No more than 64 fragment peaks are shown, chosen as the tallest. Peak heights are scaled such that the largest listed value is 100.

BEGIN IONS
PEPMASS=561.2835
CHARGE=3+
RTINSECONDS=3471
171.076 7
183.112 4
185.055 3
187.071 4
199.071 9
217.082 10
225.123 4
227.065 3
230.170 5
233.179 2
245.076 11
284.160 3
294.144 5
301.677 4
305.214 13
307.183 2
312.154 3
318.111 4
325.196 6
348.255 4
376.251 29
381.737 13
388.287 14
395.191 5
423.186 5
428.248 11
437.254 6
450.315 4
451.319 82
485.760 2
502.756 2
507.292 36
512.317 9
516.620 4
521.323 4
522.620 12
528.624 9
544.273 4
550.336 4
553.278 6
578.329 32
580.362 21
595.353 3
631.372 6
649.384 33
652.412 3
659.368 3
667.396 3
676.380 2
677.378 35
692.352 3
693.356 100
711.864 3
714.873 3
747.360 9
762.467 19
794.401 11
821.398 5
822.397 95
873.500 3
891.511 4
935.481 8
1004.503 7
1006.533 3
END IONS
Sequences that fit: {"[+304.2071]-AMADELS[+79.9663]EK[+304.2071]": "very strong"}
Modified residues: a TMTpro tag on the N-terminus, phosphorylation on S7 and a TMTpro tag on K9 | Molecular formula: C56[13C]14H119N12[15N]4O26PS | Monoisotopic mass: 1680.8291 Da | Precursor mass error: -0.2 ppm | Intensity explained: 73% | Backbone bonds with an ion: 8 of 8 | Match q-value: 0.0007 | Source protein: Caveolin-1 (CAV1, Q03135) | Location: 31-39 | Organism: Homo sapiens | Residues the ladder does not order: none
Annotation: 693.356 = b4, 822.397 = b5, 451.319 = y1, 507.292 = b2, 649.384 = y3-H3PO4, 578.329 = b3, 376.251 = b1, 580.362 = y2, 762.467 = y4-H3PO4, 381.737 = y4-H3PO4++, 305.214 = tag ion, 794.401 = a5, 245.076 = int(DE), 217.082 = int(DE-CO), 747.360 = y3, 528.624 = precursor-H3PO4+++, 935.481 = b6, 1004.503 = b7-H3PO4, 325.196 = y3-H3PO4++, 187.071 = int(AD), 891.511 = y5-H3PO4, 318.111 = int(MAD), 550.336 = a3, 348.255 = a1, 1006.533 = y6-H3PO4, 227.065 = int(DE-H2O)

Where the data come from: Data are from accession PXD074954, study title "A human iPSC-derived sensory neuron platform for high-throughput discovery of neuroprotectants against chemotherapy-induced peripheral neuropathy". Sample origin: Homo sapiens. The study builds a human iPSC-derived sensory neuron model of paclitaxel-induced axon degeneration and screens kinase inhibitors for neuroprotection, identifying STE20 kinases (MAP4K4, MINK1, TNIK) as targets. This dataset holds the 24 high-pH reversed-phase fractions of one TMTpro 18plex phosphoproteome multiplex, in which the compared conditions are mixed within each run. Sample conditions: run type: fraction series; extract: Fe-NTA phosphopeptide enrichment; fraction: 6. The digestion used trypsin. MS2 spectra: HCD, acquired on Orbitrap Ascend.